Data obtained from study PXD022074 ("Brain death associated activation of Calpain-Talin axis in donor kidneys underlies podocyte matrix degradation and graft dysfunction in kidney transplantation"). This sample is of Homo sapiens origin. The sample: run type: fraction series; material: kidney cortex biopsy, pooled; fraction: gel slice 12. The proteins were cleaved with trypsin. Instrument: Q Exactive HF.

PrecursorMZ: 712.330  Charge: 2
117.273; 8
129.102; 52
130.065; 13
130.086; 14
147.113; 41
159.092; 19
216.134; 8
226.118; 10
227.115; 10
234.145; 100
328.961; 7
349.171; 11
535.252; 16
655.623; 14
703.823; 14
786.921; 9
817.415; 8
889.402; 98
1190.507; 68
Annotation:
234.145: y2
889.402: b8
1190.507: b10
129.102: y1-H2O
147.113: y1
159.092: immonium W
535.252: y4
130.086: y1-NH3
349.171: y3
227.115: b2-NH3
216.134: y2-H2O
Hits:
1. SREVNSTDWDSK [fairly confident, 90%]
Share of listed intensity explained: 84% | Bond coverage: 4 of 11 | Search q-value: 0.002 | Protein match: Charged multivesicular body protein 7 (CHMP7, Q8WUX9) | Position in protein: 41-52 | Protein's organism: Homo sapiens